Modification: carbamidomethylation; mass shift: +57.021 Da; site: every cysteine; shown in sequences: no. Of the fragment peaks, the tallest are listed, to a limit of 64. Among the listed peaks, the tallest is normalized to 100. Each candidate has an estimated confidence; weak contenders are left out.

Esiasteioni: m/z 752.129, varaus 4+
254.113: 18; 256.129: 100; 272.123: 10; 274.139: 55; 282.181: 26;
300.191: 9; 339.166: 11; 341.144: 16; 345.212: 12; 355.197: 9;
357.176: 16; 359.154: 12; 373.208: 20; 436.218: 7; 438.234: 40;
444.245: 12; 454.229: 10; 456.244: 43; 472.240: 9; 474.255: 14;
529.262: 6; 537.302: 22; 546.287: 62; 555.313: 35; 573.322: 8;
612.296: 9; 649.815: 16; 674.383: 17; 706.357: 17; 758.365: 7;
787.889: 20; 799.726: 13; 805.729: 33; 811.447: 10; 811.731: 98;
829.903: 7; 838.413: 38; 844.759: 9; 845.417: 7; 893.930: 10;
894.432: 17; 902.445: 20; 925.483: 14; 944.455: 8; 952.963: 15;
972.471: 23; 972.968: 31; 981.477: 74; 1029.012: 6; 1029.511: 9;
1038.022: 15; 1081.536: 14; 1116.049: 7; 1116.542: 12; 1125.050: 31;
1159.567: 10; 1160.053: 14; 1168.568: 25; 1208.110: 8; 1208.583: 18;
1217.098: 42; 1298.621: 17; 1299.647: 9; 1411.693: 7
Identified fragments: internal PSS-H2O 254.113, b3-H2O 256.129, internal PSS 272.123, b3 274.139, internal VVT-H2O 282.181, internal VVT 300.191, a4 345.212, b4-H2O 355.197, internal PSSS 359.154, b4 373.208, b5-H2O 456.244, internal PSSSL 472.240, b5 474.255, y5-NH3 529.262, y5 546.287, b6-H2O 555.313, b6 573.322, y11++ 649.815, y6 674.383, y12++ 706.357, y13++ 787.889, y7 811.447, y22+++ 811.731, y14-NH3++ 829.903, y14++ 838.413, y23+++ 844.759, y15-NH3++ 893.930, y15-NH3++ iso1 894.432, y15++ 902.445, y8 925.483, y16-NH3++ 944.455, y16++ 952.963, y17-H2O++ 972.471, y17-NH3++ 972.968, y17++ 981.477, y18-H2O++ 1029.012, y18-NH3++ 1029.511, y18++ 1038.022, y19++ 1081.536, y20-H2O++ 1116.049, y20-NH3++ 1116.542, y20++ 1125.050, y21-H2O++ 1159.567, y21-NH3++ 1160.053, y21++ 1168.568, y22-NH3++ 1208.583, y22++ 1217.098, y11 1298.621
Best candidate: SSVVTVPSSSLGTQTYICNVNHKPSNTK
Confidence: 99%
Modifications: only the fixed ones
Elemental formula: C127H209N37O45S
Theoretical neutral mass: 3004.4924 Da
Backbone bonds with an ion: 19 of 27
Measured neutral mass: 3004.487 Da
Residues whose order the peaks leave open: S1-V3, C18-V20, P24-K28

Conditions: Sample source (organism): Homo sapiens. Dissociation method: HCD.